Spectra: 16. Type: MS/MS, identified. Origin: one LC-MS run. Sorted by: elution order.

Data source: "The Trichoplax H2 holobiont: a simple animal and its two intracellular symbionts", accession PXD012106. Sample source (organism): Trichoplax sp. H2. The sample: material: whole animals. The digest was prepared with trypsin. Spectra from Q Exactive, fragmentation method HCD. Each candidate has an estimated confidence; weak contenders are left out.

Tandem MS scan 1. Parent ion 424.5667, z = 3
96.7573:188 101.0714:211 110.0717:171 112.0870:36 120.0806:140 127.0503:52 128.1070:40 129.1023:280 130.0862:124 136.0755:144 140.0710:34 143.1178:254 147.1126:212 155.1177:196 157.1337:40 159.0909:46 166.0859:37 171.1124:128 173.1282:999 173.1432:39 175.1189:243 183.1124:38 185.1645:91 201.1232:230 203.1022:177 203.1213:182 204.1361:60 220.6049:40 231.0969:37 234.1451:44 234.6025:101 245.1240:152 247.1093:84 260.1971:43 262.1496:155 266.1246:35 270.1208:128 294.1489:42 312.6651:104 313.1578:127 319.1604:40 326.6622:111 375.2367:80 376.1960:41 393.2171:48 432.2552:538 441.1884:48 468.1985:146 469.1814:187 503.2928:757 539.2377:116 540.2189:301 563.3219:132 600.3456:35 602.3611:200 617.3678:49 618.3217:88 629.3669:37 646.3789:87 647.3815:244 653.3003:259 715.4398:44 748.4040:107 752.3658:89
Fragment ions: 175.1189 (y1), 262.1496 (y2), 375.2367 (y3), 432.2552 (y4), 503.2928 (y5), 602.3611 (y6), 715.4398 (y7), 245.1240 (y2-NH3), 468.1985 (b4-H2O), 469.1814 (b4-NH3), 234.6025 (b4-H2O^2+), 539.2377 (b5-H2O), 540.2189 (b5-NH3), 270.1208 (b5-H2O^2+), 653.3003 (b6-NH3), 326.6622 (b6-H2O^2+), 752.3658 (b7-NH3), 376.1960 (b7-H2O^2+), 101.0714 (a1), 143.1178 (internal VA-CO), 171.1124 (internal VA), 173.1282 (internal IS-CO), 183.1124 (internal IS-H2O), 201.1232 (internal IS), 266.1246 (internal GHA), 110.0717 (Imm-H), 112.0870 (Imm-R-NH3), 136.0755 (Imm-Y)
Putative peptide: QYGHALVAGISR
Probability correct: 99%
Monoisotopic mass: 1270.6782 Da; Mass error: +0.0 ppm

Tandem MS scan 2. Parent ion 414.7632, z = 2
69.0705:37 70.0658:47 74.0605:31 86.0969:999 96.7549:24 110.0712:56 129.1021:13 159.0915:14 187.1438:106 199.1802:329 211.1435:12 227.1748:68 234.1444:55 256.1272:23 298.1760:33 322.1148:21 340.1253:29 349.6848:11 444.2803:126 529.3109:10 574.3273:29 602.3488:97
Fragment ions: 234.1444 (y2), 444.2803 (y4), 602.3488 (y6), 227.1748 (b2), 129.1021 (y1-H2O), 199.1802 (a2), 211.1435 (internal PL), 256.1272 (internal SAP), 298.1760 (internal PLS), 70.0658 (Imm-P), 86.0969 (Imm-L/I)
Putative peptide: ILSAPLSK
Probability correct: 90%
Monoisotopic mass: 827.5117 Da; Mass error: +0.2 ppm

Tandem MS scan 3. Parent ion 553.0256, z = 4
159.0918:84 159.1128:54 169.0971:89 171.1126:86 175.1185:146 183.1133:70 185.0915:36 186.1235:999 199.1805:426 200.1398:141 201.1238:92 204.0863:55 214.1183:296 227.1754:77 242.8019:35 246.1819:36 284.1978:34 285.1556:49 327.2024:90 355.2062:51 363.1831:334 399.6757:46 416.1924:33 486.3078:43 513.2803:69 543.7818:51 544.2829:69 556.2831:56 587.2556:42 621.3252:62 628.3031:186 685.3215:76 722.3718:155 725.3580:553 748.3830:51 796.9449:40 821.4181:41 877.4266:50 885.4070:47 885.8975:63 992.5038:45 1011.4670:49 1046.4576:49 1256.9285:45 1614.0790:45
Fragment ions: 355.2062 (y3), 513.2803 (y5), 628.3031 (y6), 725.3580 (y7), 363.1831 (y7^2+), 885.4070 (y16^2+), 214.1183 (b2), 327.2024 (b3), 200.1398 (y2-H2O), 201.1238 (y2-NH3), 186.1235 (a2), 199.1805 (internal II-CO), 227.1754 (internal II), 159.0918 (Imm-W)
Putative peptide: NVIIWGNHSSTQFPDASHAK
Probability correct: 90%
Monoisotopic mass: 2208.0712 Da; Mass error: +0.9 ppm

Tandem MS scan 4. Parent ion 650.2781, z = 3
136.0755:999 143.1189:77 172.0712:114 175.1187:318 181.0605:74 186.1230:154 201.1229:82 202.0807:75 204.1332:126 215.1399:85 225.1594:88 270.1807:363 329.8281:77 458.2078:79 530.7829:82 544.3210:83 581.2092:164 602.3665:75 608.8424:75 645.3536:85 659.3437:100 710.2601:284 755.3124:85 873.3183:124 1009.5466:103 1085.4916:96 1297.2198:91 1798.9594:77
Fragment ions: 175.1187 (y1), 581.2092 (y4), 710.2601 (y5), 873.3183 (y6), 270.1807 (b3), 202.0807 (internal NS), 136.0755 (Imm-Y)
Putative peptide: VGLIGSC[Carbamidomethyl]TNSSYEDMC[Carbamidomethyl]R
Probability correct: 90%
Monoisotopic mass: 1947.8125 Da; Mass error: -0.0 ppm

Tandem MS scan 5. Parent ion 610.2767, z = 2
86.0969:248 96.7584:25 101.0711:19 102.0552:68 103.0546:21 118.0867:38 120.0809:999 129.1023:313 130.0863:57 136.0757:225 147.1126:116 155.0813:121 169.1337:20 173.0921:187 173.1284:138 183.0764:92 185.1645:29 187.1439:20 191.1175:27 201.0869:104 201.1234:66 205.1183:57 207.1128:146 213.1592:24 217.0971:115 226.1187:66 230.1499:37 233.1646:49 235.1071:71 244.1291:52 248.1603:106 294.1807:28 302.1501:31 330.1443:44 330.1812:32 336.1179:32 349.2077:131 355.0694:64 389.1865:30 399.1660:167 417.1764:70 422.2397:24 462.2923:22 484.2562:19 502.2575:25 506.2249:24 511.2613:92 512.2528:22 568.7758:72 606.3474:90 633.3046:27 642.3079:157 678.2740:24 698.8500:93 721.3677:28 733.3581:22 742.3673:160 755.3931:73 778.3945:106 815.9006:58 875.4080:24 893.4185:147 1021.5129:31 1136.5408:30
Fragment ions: 118.0867 (y1), 205.1183 (y2), 755.3931 (y7), 336.1179 (b3), 101.0711 (Imm-Q), 102.0552 (Imm-E), 136.0757 (Imm-Y)
Putative peptide: DGYEPPVQESV
Probability correct: 90%
Monoisotopic mass: 1218.5404 Da; Mass error: -1.3 ppm
Likely co-fragmented peptide: EAFSLFDKDGDGSITTK (3+, m/z 610.96): 147.1126 (y1), 201.0869 (b2), 248.1603 (y2), 349.2077 (y3), 462.2923 (y4), 606.3474 (y6), 721.3677 (y7), 778.3945 (y8), 893.4185 (y9), 1021.5129 (y10), 1136.5408 (y11)

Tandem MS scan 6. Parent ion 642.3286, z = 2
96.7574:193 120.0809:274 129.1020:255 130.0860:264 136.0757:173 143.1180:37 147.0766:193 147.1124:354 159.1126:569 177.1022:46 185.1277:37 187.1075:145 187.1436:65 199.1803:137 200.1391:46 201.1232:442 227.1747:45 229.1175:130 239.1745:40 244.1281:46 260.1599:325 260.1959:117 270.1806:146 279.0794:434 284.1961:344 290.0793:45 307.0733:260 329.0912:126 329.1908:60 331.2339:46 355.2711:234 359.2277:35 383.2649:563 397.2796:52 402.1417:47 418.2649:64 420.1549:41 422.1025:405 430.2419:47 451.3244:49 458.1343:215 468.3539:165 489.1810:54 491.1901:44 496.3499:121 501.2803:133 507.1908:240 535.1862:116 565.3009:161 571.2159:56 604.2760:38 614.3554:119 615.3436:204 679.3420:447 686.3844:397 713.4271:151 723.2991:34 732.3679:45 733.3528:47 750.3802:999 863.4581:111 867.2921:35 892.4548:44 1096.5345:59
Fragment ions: 329.1908 (y3), 430.2419 (y4), 501.2803 (y5), 614.3554 (y6), 713.4271 (y7), 329.0912 (b3), 458.1343 (b4), 571.2159 (b5)
Putative peptide: [Gln->pyro-Glu]-QGC[Carbamidomethyl]EIVIATPGR
Probability correct: 90%
Monoisotopic mass: 1282.6340 Da; Mass error: +6.8 ppm

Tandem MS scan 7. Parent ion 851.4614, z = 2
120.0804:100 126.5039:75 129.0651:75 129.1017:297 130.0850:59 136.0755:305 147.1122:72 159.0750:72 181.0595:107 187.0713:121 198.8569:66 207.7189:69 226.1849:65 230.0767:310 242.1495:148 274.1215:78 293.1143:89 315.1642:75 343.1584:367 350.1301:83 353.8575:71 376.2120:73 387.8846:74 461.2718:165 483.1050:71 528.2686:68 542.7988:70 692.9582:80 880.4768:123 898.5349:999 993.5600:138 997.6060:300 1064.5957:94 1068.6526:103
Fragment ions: 147.1122 (y1), 461.2718 (y5), 898.5349 (y10), 997.6060 (y11), 1068.6526 (y12), 230.0767 (b2), 343.1584 (b3), 129.1017 (y1-H2O), 130.0850 (y1-NH3), 315.1642 (a3), 159.0750 (internal GT), 242.1495 (internal LQ), 136.0755 (Imm-Y)
Putative peptide: NDLQYAVPGGLIGVGTK
Probability correct: 90%
Monoisotopic mass: 1700.9097 Da; Mass error: -0.9 ppm

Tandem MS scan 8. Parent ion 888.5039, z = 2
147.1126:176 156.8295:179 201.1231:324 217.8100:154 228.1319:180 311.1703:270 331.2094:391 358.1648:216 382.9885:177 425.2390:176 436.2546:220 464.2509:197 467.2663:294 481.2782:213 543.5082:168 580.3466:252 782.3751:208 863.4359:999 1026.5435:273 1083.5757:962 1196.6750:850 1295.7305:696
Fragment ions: 331.2094 (y3), 1026.5435 (y10), 1083.5757 (y11), 1196.6750 (y12), 1295.7305 (y13), 481.2782 (b5), 580.3466 (b6), 464.2509 (b5-NH3), 311.1703 (internal PNV)
Putative peptide: IGPNVVIGPDVVIGDGVR
Probability correct: 90%
Monoisotopic mass: 1774.9941 Da; Mass error: -0.5 ppm

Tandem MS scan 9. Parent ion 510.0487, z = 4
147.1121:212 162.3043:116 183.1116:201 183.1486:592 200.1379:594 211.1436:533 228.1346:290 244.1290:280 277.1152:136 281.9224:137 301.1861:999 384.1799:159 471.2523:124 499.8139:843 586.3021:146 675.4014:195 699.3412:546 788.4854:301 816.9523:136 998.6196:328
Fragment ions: 147.1121 (y1), 675.4014 (y6), 788.4854 (y7), 998.6196 (y9), 499.8139 (y9^2+), 244.1290 (b2), 471.2523 (b5), 699.3412 (b8), 183.1486 (internal IP-CO), 200.1379 (internal NL-CO), 211.1436 (internal IP), 228.1346 (internal NL)
Putative peptide: KDGGLGGNLNIPLLADITKK
Probability correct: 90%
Monoisotopic mass: 2036.1630 Da; Mass error: +1.3 ppm

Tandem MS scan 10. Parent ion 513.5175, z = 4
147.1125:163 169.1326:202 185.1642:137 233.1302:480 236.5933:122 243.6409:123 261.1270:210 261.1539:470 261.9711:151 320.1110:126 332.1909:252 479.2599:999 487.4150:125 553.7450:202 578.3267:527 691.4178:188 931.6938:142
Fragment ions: 147.1125 (y1), 261.1539 (y2), 332.1909 (y3), 479.2599 (y4), 578.3267 (y5), 691.4178 (y6), 261.1270 (b2), 233.1302 (a2)
Putative peptide: M[Oxidation]LSEDELRDAALLVFANK
Probability correct: 90%
Monoisotopic mass: 2050.0405 Da; Mass error: +0.2 ppm

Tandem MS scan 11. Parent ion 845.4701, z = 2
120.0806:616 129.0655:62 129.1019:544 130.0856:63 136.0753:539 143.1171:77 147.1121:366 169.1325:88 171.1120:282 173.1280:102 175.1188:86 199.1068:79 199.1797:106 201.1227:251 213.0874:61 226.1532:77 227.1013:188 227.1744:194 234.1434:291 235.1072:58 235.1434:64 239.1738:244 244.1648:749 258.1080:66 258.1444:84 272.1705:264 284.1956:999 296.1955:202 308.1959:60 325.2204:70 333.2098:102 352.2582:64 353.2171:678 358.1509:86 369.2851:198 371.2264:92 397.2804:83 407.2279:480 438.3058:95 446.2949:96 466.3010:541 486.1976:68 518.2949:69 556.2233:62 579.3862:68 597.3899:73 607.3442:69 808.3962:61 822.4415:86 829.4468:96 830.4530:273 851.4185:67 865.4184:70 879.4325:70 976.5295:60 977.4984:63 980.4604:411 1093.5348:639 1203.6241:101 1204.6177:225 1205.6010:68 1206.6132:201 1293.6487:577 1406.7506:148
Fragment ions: 147.1121 (y1), 244.1648 (y2), 407.2279 (y3), 607.3442 (y5), 865.4184 (y7), 980.4604 (y8), 1093.5348 (y9), 1206.6132 (y10), 1293.6487 (y11), 1406.7506 (y12), 171.1120 (b2), 284.1956 (b3), 397.2804 (b4), 597.3899 (b6), 129.1019 (y1-H2O), 130.0856 (y1-NH3), 226.1532 (y2-H2O), 466.3010 (b5-H2O), 579.3862 (b6-H2O), 143.1171 (a2), 369.2851 (a4), 173.1280 (internal LS-CO), 199.1797 (internal IL-CO), 201.1227 (internal LS), 227.1744 (internal IL), 371.2264 (internal GILS), 136.0753 (Imm-Y)
Putative peptide: LGILSILDEESIYPK
Probability correct: 99%
Monoisotopic mass: 1688.9237 Da; Mass error: +1.2 ppm

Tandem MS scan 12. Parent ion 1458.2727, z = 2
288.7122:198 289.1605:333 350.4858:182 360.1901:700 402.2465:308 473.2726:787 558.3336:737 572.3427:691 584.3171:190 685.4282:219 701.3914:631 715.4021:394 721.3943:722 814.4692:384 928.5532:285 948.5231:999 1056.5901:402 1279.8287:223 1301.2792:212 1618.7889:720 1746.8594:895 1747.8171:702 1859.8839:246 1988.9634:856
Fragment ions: 289.1605 (y2), 402.2465 (y3), 558.3336 (y5), 721.3943 (y6), 948.5231 (y9), 1618.7889 (y15), 1746.8594 (y16), 1988.9634 (y18), 715.4021 (b6), 1056.5901 (b9), 360.1901 (internal PVY), 473.2726 (internal PVYL), 572.3427 (internal PVYLV)
Putative peptide: ILEPVYLVEIQC[Carbamidomethyl]PENAVGGIYGVLNR
Probability correct: 90%
Monoisotopic mass: 2914.5263 Da; Mass error: +1.6 ppm

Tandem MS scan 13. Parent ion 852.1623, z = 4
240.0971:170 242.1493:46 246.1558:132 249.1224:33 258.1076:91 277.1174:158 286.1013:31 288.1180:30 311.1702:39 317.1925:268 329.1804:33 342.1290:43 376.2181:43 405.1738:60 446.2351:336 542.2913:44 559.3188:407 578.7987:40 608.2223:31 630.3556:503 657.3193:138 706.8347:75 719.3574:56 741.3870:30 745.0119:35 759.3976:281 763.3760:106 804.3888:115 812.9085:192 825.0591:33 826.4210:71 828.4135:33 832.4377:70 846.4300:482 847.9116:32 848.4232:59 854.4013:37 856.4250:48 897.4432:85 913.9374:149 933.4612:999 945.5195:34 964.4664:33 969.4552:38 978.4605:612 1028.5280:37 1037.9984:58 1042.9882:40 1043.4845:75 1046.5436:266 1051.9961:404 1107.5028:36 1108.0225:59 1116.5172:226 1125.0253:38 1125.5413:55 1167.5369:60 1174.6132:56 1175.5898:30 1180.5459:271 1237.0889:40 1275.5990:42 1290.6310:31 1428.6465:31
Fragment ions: 246.1558 (y2), 317.1925 (y3), 446.2351 (y4), 559.3188 (y5), 630.3556 (y6), 759.3976 (y7), 846.4300 (y8), 933.4612 (y9), 1046.5436 (y10), 1174.6132 (y11), 542.2913 (b5), 657.3193 (b6), 804.3888 (b7), 1275.5990 (b11), 706.8347 (b12^2+), 763.3760 (b13^2+), 812.9085 (b14^2+), 856.4250 (b15^2+), 913.9374 (b16^2+), 978.4605 (b17^2+), 1051.9961 (b18^2+), 1116.5172 (b19^2+), 1180.5459 (b20^2+), 1237.0889 (b21^2+), 825.0591 (b21^3+), 741.3870 (y7-H2O), 828.4135 (y8-H2O), 1028.5280 (y10-H2O), 578.7987 (y11-H2O^2+), 969.4552 (b17-H2O^2+), 1042.9882 (b18-H2O^2+), 1043.4845 (b18-NH3^2+), 1107.5028 (b19-H2O^2+), 240.0971 (internal EQ-H2O), 242.1493 (internal QL), 249.1224 (internal EF-CO), 258.1076 (internal EQ), 277.1174 (internal EF), 288.1180 (internal SEA), 311.1702 (internal QLS-H2O), 329.1804 (internal QLS), 405.1738 (internal FEQ)
Putative peptide: KANVEDFPTC[Carbamidomethyl]IHLVSDEFEQLSSEALEAAR
Probability correct: 99%
Monoisotopic mass: 3404.6195 Da; Mass error: +0.2 ppm

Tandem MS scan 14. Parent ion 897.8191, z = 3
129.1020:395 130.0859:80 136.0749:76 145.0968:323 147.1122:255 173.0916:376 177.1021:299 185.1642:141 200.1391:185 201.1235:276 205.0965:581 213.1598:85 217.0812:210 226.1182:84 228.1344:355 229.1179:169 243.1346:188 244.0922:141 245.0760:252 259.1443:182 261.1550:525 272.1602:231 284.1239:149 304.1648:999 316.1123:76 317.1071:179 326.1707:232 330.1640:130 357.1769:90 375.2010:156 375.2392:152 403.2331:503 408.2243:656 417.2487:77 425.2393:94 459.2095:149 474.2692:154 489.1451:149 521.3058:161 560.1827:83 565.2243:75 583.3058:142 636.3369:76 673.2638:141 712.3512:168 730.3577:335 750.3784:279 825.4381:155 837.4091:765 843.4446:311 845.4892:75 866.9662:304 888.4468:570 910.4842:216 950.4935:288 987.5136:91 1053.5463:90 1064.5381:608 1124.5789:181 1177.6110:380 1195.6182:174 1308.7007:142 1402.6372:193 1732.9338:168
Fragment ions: 147.1122 (y1), 565.2243 (y4), 888.4468 (y7), 987.5136 (y8), 1124.5789 (y9), 1195.6182 (y10), 1308.7007 (y11), 1732.9338 (y15), 866.9662 (y15^2+), 910.4842 (y16^2+), 205.0965 (b2), 304.1648 (b3), 403.2331 (b4), 129.1020 (y1-H2O), 130.0859 (y1-NH3), 1177.6110 (y10-H2O), 177.1021 (a2), 375.2392 (a4), 244.0922 (internal AGD), 326.1707 (internal PID), 357.1769 (internal IAGD), 425.2393 (internal PIDV)
Putative peptide: GFVVIAGDISPIDVIAHVPILC[Carbamidomethyl]EEK
Probability correct: 99%
Monoisotopic mass: 2690.4353 Da; Mass error: +0.1 ppm
Likely co-fragmented peptide: TAVSELEIADEEDIINLSNDIFNK (3+, m/z 898.11): 173.0916 (b2), 261.1550 (y2), 272.1602 (b3), 408.2243 (y3), 521.3058 (y4), 636.3369 (y5), 730.3577 (b7), 750.3784 (y6), 837.4091 (y7), 843.4446 (b8), 950.4935 (y8), 1064.5381 (y9)

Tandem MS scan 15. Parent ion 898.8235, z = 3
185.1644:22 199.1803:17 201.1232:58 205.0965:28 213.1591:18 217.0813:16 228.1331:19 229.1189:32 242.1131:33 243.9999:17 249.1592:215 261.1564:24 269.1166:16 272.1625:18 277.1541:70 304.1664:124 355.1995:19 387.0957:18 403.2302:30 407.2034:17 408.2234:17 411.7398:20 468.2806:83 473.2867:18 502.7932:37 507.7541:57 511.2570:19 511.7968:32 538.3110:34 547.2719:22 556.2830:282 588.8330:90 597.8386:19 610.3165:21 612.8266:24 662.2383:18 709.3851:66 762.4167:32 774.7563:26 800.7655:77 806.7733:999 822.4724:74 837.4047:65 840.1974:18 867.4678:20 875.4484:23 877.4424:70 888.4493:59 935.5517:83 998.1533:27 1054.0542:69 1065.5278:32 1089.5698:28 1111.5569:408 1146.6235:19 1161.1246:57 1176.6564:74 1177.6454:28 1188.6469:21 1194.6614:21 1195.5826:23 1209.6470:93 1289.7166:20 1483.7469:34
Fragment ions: 407.2034 (y3), 762.4167 (y6), 877.4424 (y7), 507.7541 (y8^2+), 1111.5569 (y9), 556.2830 (y9^2+), 612.8266 (y10^2+), 1483.7469 (y13), 1161.1246 (y21^2+), 1209.6470 (y22^2+), 806.7733 (y22^3+), 277.1541 (b2), 547.2719 (y9-H2O^2+), 1194.6614 (b11-NH3), 249.1592 (a2), 610.3165 (internal PPSTQV)
Putative peptide: YLPPSTQVVLLSATLPHDILEMTR
Probability correct: 90%
Monoisotopic mass: 2693.4462 Da; Mass error: +0.9 ppm

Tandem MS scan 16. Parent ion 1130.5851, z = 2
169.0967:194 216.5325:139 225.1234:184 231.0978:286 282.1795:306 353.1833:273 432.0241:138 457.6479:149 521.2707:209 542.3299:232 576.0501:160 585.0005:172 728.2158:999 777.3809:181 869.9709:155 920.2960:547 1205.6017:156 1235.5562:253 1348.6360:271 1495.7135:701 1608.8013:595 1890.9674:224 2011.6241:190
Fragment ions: 777.3809 (y6), 1235.5562 (y10), 1348.6360 (y11), 1495.7135 (y12), 1608.8013 (y13), 225.1234 (b2-H2O), 353.1833 (b3-H2O), 521.2707 (b5-H2O), 282.1795 (internal PAI), 542.3299 (internal PAIIF)
Putative peptide: ELQPAIIFIDEVDSLLC[Carbamidomethyl]ER
Probability correct: 90%
Monoisotopic mass: 2259.1457 Da; Mass error: +4.4 ppm